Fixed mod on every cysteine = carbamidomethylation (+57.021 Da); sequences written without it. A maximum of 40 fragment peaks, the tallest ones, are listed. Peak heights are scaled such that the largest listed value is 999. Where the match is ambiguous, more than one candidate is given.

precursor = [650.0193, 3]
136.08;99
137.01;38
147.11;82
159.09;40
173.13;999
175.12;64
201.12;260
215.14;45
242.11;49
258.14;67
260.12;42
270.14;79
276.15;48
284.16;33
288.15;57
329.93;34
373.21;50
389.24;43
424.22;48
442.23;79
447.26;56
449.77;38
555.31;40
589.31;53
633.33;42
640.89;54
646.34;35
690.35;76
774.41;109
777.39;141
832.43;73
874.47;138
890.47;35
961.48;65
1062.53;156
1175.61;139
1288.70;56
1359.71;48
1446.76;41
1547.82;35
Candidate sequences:
* SISLTSALLTEKDAELEK | about even, 50%
* SISITSALLTEKDAELEK | about even, 50%
The I/L forms fit the peaks equally well.
Observed mass: 1947.036 Da
Peak annotations (first sequence): 147.11 [y1], 276.15 [y2], 389.24 [y3], 832.43 [y7], 961.48 [y8], 1062.53 [y9], 1175.61 [y10], 1288.70 [y11], 1446.76 [y13], 1547.82 [y14], 774.41 [y14^2], 874.47 [y16^2], 201.12 [b2], 288.15 [b3], 589.31 [b6], 258.14 [y2-18], 270.14 [b3-18], 173.13 [a2], 215.14 [int(LT)], 242.11 [int(TSA-18)], 260.12 [int(TSA)], 373.21 [int(LTSA)]

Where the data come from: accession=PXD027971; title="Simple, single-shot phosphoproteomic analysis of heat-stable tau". Species in the dataset: Macaca mulatta and Rattus norvegicus. Experimental condition: material: dorsolateral prefrontal cortex; time: 28.6 years of age; age group: aged; extract: heat-stable fraction, total lysate (unenriched). Digest: trypsin. Spectra from Q Exactive.